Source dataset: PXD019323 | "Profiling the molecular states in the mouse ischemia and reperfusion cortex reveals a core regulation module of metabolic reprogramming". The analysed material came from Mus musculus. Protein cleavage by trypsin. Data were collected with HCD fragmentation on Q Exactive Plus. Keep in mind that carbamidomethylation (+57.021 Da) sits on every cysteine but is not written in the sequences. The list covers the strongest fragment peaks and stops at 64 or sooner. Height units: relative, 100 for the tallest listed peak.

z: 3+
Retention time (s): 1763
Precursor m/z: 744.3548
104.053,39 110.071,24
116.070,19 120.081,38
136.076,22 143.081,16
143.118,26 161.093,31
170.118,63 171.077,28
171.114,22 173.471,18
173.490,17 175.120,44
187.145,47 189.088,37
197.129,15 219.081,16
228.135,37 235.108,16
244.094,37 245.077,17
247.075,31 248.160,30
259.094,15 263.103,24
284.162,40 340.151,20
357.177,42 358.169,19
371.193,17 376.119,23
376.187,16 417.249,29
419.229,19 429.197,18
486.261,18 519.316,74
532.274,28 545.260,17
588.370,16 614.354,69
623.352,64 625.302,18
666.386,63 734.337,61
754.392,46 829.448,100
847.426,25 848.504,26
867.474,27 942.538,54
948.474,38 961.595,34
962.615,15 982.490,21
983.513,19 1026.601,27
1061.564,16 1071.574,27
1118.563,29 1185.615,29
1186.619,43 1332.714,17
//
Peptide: MDEISDHAK(hib)GLTLSDDLER
Confidence in the match: fairly confident
Chemical formula: C92H151N25O37S
Theoretical neutral mass: 2230.0423 Da
Error: +0.1 ppm
Bonds covered: 11 of 18
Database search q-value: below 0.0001
Protein match: Eukaryotic translation initiation factor 5 (Eif5, P59325)
Residues: 214-232
Protein's organism: Mus musculus
Assigned peaks:
104.053 → immonium M
110.071 → immonium H
175.120 → y_1
219.081 → a_2
247.075 → b_2
376.119 → b_3
417.249 → y_3
532.274 → y_4
734.337 → y_6
847.426 → y_7
948.474 → y_8
1061.564 → y_9
1118.563 → y_10
1332.714 → y_11